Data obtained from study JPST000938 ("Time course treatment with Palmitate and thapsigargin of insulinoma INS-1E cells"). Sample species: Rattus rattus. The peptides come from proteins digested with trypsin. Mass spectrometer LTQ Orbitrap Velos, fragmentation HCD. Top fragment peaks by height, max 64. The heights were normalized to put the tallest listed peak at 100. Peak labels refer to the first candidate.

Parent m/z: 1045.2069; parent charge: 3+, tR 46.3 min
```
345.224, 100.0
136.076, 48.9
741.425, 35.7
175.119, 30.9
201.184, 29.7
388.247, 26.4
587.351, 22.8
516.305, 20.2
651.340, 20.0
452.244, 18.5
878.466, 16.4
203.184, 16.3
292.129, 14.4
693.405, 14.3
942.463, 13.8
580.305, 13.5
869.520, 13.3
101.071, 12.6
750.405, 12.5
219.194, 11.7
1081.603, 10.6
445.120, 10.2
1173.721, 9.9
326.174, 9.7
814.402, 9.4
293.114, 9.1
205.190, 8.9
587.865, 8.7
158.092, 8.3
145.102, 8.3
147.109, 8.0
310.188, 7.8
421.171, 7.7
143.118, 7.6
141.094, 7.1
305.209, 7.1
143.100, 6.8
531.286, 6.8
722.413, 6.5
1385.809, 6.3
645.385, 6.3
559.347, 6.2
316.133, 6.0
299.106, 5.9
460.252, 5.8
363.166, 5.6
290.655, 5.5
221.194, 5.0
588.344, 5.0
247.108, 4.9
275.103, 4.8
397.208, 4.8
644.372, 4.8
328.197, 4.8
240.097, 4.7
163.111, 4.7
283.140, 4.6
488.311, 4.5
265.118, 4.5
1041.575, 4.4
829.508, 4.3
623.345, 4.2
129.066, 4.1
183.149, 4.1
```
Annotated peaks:
| m/z | ion |
|---|---|
| 175.119 | y1 +R |
| 345.224 | y3 +GI |
| 460.252 | y4 +D |
| 531.286 | y5 +A |
| 644.372 | y6 +L |
| 741.425 | y7 +P |
| 1173.721 | y8 +K(itraq8) |
| 1385.809 | y10 +PD |
| 693.405 | y10^2 |
| 452.244 | b1 +(itraq8)-M(ox) |
| 580.305 | b2 +Q |
| 651.340 | b3 +A |
| 814.402 | b4 +Y |
| 942.463 | b5 +Q |
| 158.092 | y1-17 |
| 328.197 | y3-17 |
| 516.305 | b2-64 |
| 587.351 | b3-64 |
| 750.405 | b4-64 |
| 878.466 | b5-64 |
| 623.345 | a3 |
| 265.118 | int(YE-28) |
| 275.103 | int(YE-18) |
| 292.129 | int(YQ) |
| 293.114 | int(YE) |
| 363.166 | int(QAY) |
| 397.208 | int(PLAD) |
| 421.171 | int(QYE) |
| 645.385 | int(PDK(itraq8)) |
| 101.071 | Q immonium |
| 136.076 | Y immonium |
| 305.209 | intact tag |
| 588.344 | b3-64 isotope |
Proposed peptide: (itraq8)-M(ox)QAYQYEQISADPDK(itraq8)PLADGIR (confidence 99%)
Chemical formula: C123[13C]14H217N35[15N]2O44S; Monoisotopic mass: 3132.6011 Da; Mass error: -0.7 ppm; Intensity explained: 66%; Backbone bonds with an ion: 13 of 21; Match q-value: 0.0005; Residues whose order the peaks leave open: Y6-D12, P13-D14, G20-I21